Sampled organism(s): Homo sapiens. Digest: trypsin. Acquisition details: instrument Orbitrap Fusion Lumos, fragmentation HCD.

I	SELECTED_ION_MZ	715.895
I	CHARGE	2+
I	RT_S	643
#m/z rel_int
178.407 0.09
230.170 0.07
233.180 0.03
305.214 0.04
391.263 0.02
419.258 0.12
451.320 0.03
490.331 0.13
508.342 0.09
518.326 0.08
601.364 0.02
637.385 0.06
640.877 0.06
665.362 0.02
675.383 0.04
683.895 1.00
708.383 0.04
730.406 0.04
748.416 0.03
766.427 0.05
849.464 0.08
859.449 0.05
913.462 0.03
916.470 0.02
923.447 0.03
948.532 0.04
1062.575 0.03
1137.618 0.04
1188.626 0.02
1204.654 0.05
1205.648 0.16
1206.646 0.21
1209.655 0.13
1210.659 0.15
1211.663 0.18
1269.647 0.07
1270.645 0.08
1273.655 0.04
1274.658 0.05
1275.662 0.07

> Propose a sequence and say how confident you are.
[+304.2071]-NVM[+15.9949]EEGK[+304.2071]
Confidence: 99%

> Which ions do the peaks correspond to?
683.895 [p-CH4SO(2+)], 490.331 [a2], 419.258 [b1], 508.342 [y2], 849.464 [y5-CH4SO], 518.326 [b2], 637.385 [y3], 859.449 [b5-CH4SO], 766.427 [y4], 730.406 [b4-CH4SO], 948.532 [y6-CH4SO], 305.214 [cleaved tag], 923.447 [b5], 451.320 [y1], 748.416 [y4-H2O], 913.462 [y5], 601.364 [b3-CH4SO], 391.263 [a1], 665.362 [b3], 916.470 [b6-CH4SO]

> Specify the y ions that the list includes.
y1, y2, y3, y4 and y5.